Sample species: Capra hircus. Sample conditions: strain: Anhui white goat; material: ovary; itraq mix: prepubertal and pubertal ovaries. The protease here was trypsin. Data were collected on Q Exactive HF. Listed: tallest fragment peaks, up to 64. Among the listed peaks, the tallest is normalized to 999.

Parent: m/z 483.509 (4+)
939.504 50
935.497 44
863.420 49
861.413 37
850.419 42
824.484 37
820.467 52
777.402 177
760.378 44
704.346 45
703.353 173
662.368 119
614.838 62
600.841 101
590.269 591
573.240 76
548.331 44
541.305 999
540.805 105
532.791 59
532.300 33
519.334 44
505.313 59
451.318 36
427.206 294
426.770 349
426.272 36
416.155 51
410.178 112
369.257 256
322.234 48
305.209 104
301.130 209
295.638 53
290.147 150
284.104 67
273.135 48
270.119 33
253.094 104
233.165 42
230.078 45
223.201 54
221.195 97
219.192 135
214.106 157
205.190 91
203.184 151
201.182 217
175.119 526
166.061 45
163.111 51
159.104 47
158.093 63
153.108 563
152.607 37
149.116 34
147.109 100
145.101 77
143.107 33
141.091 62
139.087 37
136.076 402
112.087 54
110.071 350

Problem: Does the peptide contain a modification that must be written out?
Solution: Yes. Modification list: an iTRAQ 8-plex tag on the N-terminus and an iTRAQ 8-plex tag on K1.

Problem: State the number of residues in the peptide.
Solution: 10 amino acid residues.

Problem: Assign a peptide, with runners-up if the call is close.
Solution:
- [iTRAQ8plex]-K[iTRAQ8plex]DNDFIYHDR 0.99

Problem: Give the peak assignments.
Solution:
- imm(H), 110.071
- imm(R-NH3), 112.087
- imm(Y), 136.076
- y1-NH3+, 158.093
- y1+, 175.119
- y3++, 214.106
- internal-DN, 230.078
- internal-HD, 253.094
- internal-YH-CO, 273.135
- y2+, 290.147
- y4++, 295.638
- internal-YH, 301.130
- b1++, 369.257
- y3-NH3+, 410.178
- internal-YHD, 416.155
- b2++, 426.770
- y3+, 427.206
- b4-H2O++, 532.300
- b4-NH3++, 532.791
- b4++, 541.305
- y4-NH3+, 573.240
- y4+, 590.269
- b5++, 614.838
- y5+, 703.353
- y6+, 850.419

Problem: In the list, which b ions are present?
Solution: b1, b2, b4 and b5.

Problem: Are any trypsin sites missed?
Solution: 1, on the C-terminal side of K1.

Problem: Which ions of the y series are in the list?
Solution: y1, y2, y3, y4, y5 and y6.